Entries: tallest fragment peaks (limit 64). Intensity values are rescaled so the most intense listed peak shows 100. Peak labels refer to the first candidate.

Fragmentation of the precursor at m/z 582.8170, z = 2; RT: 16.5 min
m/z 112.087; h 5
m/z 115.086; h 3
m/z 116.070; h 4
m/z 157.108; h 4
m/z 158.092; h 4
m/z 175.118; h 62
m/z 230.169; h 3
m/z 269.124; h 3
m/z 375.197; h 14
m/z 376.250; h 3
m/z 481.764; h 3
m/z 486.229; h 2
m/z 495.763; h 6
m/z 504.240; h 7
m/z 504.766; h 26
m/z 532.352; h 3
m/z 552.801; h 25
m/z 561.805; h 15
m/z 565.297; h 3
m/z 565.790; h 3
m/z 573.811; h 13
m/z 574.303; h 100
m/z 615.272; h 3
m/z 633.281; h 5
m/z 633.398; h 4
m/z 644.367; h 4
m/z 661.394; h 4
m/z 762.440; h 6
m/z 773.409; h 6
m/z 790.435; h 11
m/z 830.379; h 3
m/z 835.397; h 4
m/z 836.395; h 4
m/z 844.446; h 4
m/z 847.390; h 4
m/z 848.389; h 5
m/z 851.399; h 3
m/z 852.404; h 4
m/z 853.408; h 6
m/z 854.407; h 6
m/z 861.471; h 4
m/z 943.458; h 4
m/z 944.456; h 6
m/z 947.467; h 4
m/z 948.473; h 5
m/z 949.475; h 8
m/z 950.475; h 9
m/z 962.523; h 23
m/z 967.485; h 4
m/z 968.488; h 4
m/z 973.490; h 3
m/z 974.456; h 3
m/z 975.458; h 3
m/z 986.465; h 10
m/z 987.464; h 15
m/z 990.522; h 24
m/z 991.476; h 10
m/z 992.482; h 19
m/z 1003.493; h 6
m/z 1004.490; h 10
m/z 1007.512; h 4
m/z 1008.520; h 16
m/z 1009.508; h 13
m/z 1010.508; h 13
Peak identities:
175.12  y1 +R
375.20  y3 +AE
504.24  y4 +E
633.28  y5 +E
376.25  b1 +(+304.21)-A
532.35  b2 +R
661.39  b3 +E
790.44  b4 +E
861.47  b5 +A
990.52  b6 +E
495.76  b6^2
157.11  y1-18
158.09  y1-17
486.23  y4-18
615.27  y5-18
644.37  b3-17
773.41  b4-17
844.45  b5-17
973.49  b6-17
633.40  a3
762.44  a4
962.52  a6
573.81  parent-18^2
574.30  parent-17^2
112.09  R-17 immonium
Candidates:
  (+304.21)-AREEAER, confident
Modified residues: a TMTpro tag on the N-terminus; Elemental formula: C41[13C]7H82N14[15N]2O17; Calculated monoisotopic mass: 1163.6219 Da; Precursor mass error: -2.1 ppm; Matched intensity: 53%; Organism: Homo sapiens; Precursor neutral mass: 1163.619 Da; Residues whose order the peaks leave open: none

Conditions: Organism(s): Homo sapiens. The protease used was trypsin. Spectra were acquired by HCD fragmentation; the instrument was Orbitrap Exploris 480.